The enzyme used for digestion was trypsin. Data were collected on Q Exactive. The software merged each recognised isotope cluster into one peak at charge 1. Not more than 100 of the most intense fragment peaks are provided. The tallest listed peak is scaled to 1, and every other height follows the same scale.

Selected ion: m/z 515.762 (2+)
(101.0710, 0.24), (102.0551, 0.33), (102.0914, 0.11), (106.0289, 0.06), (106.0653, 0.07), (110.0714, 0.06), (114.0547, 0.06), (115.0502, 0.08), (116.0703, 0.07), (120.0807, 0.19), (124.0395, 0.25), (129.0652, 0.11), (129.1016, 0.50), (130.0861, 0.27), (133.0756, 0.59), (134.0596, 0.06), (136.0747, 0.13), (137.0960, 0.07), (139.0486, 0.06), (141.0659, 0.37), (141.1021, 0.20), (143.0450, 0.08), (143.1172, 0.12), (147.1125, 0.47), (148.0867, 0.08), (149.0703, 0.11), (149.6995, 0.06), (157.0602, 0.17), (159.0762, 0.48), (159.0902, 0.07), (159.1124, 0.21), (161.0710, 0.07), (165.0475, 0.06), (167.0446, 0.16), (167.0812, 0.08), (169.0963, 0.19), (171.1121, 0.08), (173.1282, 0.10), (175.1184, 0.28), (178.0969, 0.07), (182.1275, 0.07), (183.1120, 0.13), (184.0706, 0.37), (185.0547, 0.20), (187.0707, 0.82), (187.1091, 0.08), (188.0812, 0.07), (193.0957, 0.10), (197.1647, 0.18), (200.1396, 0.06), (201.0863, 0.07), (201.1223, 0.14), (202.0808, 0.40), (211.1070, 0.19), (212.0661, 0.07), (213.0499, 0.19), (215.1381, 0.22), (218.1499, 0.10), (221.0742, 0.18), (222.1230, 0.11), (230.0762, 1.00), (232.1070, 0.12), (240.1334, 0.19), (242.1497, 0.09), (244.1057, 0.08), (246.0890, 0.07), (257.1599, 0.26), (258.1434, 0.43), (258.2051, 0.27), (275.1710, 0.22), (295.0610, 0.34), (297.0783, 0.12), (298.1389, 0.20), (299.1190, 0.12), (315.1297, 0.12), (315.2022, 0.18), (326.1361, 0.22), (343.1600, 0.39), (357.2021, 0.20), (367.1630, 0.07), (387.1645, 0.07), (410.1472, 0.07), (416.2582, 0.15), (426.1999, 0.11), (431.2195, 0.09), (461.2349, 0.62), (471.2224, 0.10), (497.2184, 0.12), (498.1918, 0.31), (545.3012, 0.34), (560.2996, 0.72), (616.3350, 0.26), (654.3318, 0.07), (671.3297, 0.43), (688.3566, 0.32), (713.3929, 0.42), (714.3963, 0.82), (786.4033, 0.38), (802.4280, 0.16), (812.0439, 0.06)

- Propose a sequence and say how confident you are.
  NDLQVGEQK (confident)

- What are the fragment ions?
  imm(Q) (101.0710), imm(E) (102.0551), y1-H2O (129.1016), y1-NH3 (130.0861), y1 (147.1125), a2 (202.0808), b2-H2O (212.0661), b2-NH3 (213.0499), b2 (230.0762), y2-H2O (257.1599), y2-NH3 (258.1434), y2 (275.1710), internal-GEQ (315.1297), b3-NH3 (326.1361), b3 (343.1600), y4 (461.2349), b4 (471.2224), y5 (560.2996), y6-NH3 (671.3297), y6 (688.3566)

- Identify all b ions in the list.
  b2, b3 and b4.